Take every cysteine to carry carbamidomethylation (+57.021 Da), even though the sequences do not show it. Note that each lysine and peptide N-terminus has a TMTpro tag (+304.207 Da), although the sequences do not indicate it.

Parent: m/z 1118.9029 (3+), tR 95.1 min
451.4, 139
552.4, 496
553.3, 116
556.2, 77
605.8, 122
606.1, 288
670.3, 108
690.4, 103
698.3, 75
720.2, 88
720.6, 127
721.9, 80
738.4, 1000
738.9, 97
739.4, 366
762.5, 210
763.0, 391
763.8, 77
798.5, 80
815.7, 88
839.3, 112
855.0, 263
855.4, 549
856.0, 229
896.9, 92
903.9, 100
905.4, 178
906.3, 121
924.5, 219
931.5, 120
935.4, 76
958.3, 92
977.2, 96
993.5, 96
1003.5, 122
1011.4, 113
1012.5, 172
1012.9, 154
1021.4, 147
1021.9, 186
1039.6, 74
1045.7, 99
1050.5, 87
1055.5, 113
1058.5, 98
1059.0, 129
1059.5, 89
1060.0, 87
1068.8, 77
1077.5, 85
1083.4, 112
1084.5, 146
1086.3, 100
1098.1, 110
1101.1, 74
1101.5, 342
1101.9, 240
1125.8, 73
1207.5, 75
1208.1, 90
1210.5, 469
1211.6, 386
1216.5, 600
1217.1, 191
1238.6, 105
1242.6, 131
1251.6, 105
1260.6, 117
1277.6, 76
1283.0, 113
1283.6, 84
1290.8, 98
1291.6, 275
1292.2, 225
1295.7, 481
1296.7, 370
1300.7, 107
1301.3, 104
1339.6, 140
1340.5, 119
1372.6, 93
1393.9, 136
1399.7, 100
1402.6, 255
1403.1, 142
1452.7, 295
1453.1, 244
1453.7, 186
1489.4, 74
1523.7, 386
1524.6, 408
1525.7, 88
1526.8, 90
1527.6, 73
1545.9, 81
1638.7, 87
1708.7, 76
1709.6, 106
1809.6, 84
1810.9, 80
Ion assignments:
- y3, 738.4
- b20(2+), 1216.5
- y2, 552.4
- y9, 1295.7
- b8, 1210.5
- b11 iso1, 1524.6
- b8 iso1, 1211.6
- b11, 1523.7
- y9 iso1, 1296.7
- b13(2+), 855.0
- b23(2+), 1402.6
- b24(2+), 1453.1
- y5, 924.5
- b14(2+), 905.4
- b16-H2O(2+), 1021.4
- b9, 1339.6
- y1, 451.4
- b17(2+), 1059.0
- b9 iso1, 1340.5
- y8, 1238.6
- y11, 1545.9
- b7(2+), 556.2
- b13, 1708.7
- y9-H2O, 1277.6
- y7, 1125.8
Call: FTDENEAVELANATSYGLNSSVWTK (confidence 0.99)
Elemental formula: C136[13C]14H230N32[15N]4O50
Precursor mass error: -1.3 ppm
Intensity explained: 41%
Backbone bonds with an ion: 13 of 24
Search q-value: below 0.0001
Taxon: Streptomyces formicae

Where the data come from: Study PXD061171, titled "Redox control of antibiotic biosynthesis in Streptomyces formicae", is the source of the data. Derived from Streptomyces formicae. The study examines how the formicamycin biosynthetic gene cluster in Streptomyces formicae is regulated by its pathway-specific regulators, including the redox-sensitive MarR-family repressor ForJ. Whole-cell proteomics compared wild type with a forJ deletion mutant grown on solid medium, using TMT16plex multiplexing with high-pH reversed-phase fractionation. Sample conditions: material: whole-cell biomass; medium: SFM agar; time: 5 days growth. Enzyme: trypsin. Instrument used: Orbitrap Eclipse. Fragmentation used: CID. MS2 resolution: low (0.5 m/z tolerance).